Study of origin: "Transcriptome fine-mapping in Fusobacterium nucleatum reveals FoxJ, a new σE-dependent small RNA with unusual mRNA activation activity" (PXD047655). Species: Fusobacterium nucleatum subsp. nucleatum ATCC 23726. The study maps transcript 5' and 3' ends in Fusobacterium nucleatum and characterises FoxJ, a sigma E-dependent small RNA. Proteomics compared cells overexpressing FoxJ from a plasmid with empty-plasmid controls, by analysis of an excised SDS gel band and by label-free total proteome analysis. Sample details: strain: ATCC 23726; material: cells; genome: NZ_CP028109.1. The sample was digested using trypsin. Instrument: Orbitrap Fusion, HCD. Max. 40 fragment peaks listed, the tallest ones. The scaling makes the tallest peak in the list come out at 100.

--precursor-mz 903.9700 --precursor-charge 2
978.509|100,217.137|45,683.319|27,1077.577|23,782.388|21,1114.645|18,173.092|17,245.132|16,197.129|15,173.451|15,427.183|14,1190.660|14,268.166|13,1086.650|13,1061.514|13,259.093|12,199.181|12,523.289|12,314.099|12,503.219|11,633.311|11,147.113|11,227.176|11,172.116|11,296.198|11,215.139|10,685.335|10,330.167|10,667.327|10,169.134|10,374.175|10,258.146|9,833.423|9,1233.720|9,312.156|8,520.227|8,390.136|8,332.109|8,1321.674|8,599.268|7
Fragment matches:
ion	m/z
y1	147.11
y5	523.29
y6	683.32
y7	782.39
y9	978.51
y10	1077.58
y11	1190.66
b2	173.09
b3-H2O	268.17
b6-H2O	599.27
int(VP-CO)	169.13
int(VP)	197.13
int(TI)	215.14
int(VPV)	296.20
int(TID-H2O)	312.16
int(DN(+0.98)T-H2O)	314.10
int(TID)	330.17
int(DN(+0.98)T)	332.11
What it could be:
#1 ATIDN(+0.98)TIVPVVC(+57.02)GTAFK 95%
Explained intensity: 54%
Bond coverage: 8 of 16
Species: Fusobacterium nucleatum
Observed mass: 1805.925 Da
Order taken from the database: A1-T2, I3-T6, P9-V10, G13-F16